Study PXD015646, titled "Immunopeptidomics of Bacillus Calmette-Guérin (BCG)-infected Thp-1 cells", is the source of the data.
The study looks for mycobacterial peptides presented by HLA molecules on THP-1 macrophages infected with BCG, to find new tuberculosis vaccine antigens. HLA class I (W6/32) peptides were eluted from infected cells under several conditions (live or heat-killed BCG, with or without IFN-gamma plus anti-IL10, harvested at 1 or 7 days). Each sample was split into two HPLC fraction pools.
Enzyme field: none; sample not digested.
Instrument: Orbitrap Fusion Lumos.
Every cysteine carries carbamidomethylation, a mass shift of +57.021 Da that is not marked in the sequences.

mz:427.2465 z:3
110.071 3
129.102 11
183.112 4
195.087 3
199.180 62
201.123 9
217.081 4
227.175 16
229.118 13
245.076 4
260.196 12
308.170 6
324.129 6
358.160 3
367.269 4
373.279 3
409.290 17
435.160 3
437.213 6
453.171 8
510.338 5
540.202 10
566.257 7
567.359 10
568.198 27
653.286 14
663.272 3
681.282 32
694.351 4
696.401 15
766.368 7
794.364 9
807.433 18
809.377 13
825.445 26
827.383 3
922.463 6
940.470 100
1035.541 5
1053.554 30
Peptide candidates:
  ILLDEEGHIKL, probability 50%
  ILLDEEGHIKI, probability 50%
Leucine and isoleucine cannot be told apart here.
Explained peaks (top candidate):
110.071 3 <H immonium>
129.102 11 <?>
183.112 4 <?>
195.087 3 <internal-GH>
199.180 62 <a2>
201.123 9 <internal-LD-CO>
217.081 4 <internal-DE-CO>
227.175 16 <b2>
229.118 13 <internal-LD>
245.076 4 <internal-DE>
260.196 12 <y2>
308.170 6 <internal-GHI>
324.129 6 <internal-EGH>
358.160 3 <internal-LDE>
367.269 4 <?>
373.279 3 <y3>
409.290 17 <?>
435.160 3 <?>
437.213 6 <internal-EGHI>
453.171 8 <internal-EEGH>
510.338 5 <y4>
540.202 10 <?>
566.257 7 <?>
567.359 10 <y5>
568.198 27 <?>
653.286 14 <?>
663.272 3 <?>
681.282 32 <?>
694.351 4 <?>
696.401 15 <y6>
766.368 7 <?>
794.364 9 <?>
807.433 18 <y7-H2O>
809.377 13 <?>
825.445 26 <y7>
827.383 3 <?>
922.463 6 <y8-H2O>
940.470 100 <y8>
1035.541 5 <y9-H2O>
1053.554 30 <y9>